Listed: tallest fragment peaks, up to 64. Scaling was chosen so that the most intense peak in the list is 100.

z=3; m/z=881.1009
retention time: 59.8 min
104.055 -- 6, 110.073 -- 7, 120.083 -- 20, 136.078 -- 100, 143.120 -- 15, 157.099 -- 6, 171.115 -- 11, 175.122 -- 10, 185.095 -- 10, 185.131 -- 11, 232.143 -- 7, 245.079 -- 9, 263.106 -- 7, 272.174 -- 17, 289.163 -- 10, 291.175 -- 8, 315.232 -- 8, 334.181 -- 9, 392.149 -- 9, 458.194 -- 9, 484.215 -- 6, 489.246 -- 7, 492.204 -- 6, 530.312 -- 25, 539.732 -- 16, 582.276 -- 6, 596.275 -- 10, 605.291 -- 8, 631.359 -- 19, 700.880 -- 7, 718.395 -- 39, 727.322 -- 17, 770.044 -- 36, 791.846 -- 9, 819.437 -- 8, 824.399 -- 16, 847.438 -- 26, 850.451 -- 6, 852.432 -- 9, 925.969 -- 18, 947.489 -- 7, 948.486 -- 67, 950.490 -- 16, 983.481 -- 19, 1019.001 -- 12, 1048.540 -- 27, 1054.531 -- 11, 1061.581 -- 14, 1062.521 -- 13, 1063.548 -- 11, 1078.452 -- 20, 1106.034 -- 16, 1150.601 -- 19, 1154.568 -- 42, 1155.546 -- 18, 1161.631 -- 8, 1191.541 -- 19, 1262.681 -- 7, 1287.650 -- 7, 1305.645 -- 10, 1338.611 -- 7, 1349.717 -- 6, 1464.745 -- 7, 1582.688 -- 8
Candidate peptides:
1. GIYPSSAN[Deamidated]FSTDLHSLGQYIQEGR (confidence 99%)
Mods: deamidation on N8
Elemental formula: C116H173N31O40
Calculated mass: 2640.2456 Da
Mass error: +13.3 ppm
Share of listed intensity explained: 43%
Backbone bonds with an ion: 14 of 23
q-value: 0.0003
Neutral mass: 2640.281 Da
Peak annotations:
  110.073 immonium H
  120.083 immonium F
  136.078 immonium Y
  143.120 a2+
  171.115 b2+
  175.122 y1+
  232.143 y2+
  334.181 b3+
  458.194 internal-PSSAN[Deamidated]
  489.246 y4+
  700.880 y12++
  770.044 y21+++
  824.399 y22+++
  852.432 y15++
  925.969 y16++
  950.490 y8+
  983.481 y17++
  1019.001 y18++
  1062.521 y19++
  1106.034 y20++
  1150.601 y10+
  1154.568 y21++

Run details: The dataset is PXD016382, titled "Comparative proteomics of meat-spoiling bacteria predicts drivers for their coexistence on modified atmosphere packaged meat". Sample details: material: bacterial cells; medium: meat simulation medium; time: exponential growth phase. Digestion enzyme: trypsin. Fragment spectra were generated by HCD and measured on Q Exactive HF-X.